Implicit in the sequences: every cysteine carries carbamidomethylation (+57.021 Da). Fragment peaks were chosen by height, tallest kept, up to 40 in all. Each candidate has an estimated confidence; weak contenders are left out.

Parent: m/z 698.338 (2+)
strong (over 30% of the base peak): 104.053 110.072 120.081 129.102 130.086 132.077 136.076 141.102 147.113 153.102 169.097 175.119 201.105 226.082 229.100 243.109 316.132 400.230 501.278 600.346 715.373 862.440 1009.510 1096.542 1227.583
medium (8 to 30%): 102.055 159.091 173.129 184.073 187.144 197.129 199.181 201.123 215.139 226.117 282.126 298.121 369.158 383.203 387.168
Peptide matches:
1) APMSFFDVTPAGR (0.99)
PTMs: none
Elemental formula: C63H94N16O18S
Observed mass: 1394.661 Da
Peak identities:
y1	175.119
y4	400.230
y5	501.278
y6	600.346
y7	715.373
y8	862.440
y9	1009.510
y10	1096.542
y11	1227.583
b2	169.097
b4	387.168
y4-NH3	383.203
b3-H2O	282.126
b4-H2O	369.158
a2	141.102
internal VT-CO	173.129
internal PM-CO	201.105
internal VT	201.123
internal PAG	226.117
internal PM	229.100
internal PMS-H2O	298.121
internal PMS	316.132
Imm-M	104.053
Imm-F	120.081

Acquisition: This sample is of Neurospora crassa origin. Proteolysis: trypsin. Instrument for these spectra: Q Exactive.